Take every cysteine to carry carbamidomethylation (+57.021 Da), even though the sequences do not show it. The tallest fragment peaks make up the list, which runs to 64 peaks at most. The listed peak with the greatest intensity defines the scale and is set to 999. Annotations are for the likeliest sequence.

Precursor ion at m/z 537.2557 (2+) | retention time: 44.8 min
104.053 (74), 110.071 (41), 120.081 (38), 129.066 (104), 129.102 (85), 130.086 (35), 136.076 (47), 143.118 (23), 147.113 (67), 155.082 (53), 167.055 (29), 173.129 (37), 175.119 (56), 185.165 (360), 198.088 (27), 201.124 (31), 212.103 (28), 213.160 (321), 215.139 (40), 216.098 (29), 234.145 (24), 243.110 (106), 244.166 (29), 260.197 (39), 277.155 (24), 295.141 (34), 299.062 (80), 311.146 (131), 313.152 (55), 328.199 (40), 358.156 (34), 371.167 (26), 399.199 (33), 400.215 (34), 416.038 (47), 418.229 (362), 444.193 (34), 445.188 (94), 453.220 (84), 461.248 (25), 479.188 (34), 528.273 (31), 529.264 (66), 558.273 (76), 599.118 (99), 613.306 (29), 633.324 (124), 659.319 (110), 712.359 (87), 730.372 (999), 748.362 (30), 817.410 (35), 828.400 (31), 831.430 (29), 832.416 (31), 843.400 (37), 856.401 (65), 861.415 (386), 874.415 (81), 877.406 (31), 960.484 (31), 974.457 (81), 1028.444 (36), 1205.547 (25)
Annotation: 358.16 [y3 +MAH], 445.19 [y4 +S], 558.27 [y5 +L], 659.32 [y6 +T], 874.42 [y9 +GSA], 129.07 [b2 +AG], 856.40 [y9-H2O], 104.05 [imm M], 110.07 [imm H]
Possible sequences:
1) AGAGSATLSMAH, 0.85
Calculated monoisotopic mass: 1072.4971 Da; Explained intensity: 12%; Precursor neutral mass: 1072.497 Da; Specificity: one end was not made by the enzyme; Order taken from the database: A1-G2, G4-A6, M10-H12

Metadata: Sample details: organism: Cuerna striata; material: spermatostyles (pooled from several males); extract: SDS-PAGE gel slice, in-gel tryptic digest; fraction: gel slice 4. Digest: trypsin. Measurements were performed with Orbitrap Fusion Lumos as the instrument.